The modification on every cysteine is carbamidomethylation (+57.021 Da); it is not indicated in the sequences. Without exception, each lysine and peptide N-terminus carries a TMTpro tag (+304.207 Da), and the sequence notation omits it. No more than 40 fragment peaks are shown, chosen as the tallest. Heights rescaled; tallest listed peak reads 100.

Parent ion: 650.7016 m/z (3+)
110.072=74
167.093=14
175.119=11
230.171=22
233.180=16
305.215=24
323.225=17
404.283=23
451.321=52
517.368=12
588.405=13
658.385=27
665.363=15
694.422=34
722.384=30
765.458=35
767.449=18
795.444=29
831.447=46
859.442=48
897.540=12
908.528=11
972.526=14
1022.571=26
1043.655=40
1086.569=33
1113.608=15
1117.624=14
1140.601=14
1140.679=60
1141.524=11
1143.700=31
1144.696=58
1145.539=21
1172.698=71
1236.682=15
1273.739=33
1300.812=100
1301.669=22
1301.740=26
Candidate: M(ox)GGVGHLNVAGWK 99%
Mods: oxidation on M1
Formula: C75[13C]14H142N20[15N]4O22S
Calculated monoisotopic mass: 1949.0802 Da
Matched intensity: 42%
Cleavages seen: 8 of 12
Taxon: Python bivittatus
Matched peaks:
451.32: y_1 +K
694.42: y_3 +GW
765.46: y_4 +A
665.36: b_4
722.38: b_5 +G
859.44: b_6 +H
972.53: b_7 +L
1086.57: b_8 +N
658.39: b_5-CH4SO
795.44: b_6-CH4SO
908.53: b_7-CH4SO
1022.57: b_8-CH4SO
831.45: a_6
110.07: immonium H
305.22: tag ion

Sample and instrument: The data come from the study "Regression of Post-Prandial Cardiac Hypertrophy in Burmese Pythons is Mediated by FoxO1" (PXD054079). The sample was obtained from Python bivittatus. Recorded for this sample: material: heart ventricle tissue; mixed: pooled feeding timepoints (TMT multiplex). Digestion protease: trypsin. Data acquired on Q Exactive HF-X. The peak lists were processed by MaxQuant, which moves fragments of known charge to their 1+ m/z.